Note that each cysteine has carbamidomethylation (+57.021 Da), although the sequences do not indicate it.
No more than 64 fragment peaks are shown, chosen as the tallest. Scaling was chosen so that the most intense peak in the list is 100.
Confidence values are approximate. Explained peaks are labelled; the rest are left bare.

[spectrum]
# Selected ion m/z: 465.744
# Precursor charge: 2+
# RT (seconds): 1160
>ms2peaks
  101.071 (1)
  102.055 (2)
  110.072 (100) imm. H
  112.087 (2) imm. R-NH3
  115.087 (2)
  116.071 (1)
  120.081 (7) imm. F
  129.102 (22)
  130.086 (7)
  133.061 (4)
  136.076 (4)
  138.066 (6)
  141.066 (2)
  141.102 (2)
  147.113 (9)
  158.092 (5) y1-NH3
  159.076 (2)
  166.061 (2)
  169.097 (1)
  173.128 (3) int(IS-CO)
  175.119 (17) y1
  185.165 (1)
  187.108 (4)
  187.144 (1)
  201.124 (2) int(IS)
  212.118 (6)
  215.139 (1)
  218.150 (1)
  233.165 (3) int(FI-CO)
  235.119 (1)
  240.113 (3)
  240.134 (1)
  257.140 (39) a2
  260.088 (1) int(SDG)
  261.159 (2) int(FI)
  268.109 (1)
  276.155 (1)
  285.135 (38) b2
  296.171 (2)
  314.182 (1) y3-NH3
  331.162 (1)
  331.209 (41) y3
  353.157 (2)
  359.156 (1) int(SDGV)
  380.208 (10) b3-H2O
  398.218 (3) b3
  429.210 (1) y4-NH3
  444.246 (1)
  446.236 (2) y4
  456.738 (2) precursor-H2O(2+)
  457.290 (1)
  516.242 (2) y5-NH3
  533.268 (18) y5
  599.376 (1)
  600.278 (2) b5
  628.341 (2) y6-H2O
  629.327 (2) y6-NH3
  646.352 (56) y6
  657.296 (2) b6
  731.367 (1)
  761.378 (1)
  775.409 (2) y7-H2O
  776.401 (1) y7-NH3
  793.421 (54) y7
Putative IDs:
#1 HFISDGVR, 99%
Modified residues: none | Calculated mass: 929.4719 Da | Explained intensity: 81% | Bond coverage: 7 of 7 | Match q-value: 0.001 | Observed mass: 929.473 Da | Order not shown by the fragments: none

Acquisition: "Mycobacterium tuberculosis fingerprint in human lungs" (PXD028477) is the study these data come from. Species listed for the study: Homo sapiens and Mycobacterium tuberculosis H37Rv. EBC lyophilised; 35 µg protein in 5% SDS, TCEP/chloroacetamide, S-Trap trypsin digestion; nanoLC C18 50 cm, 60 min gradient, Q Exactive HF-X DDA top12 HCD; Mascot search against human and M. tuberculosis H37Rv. Conditions of this sample: material: exhaled breath condensate; extract: total protein, trypsin digest. The peptides result from digestion with trypsin. Measured on Q Exactive HF-X.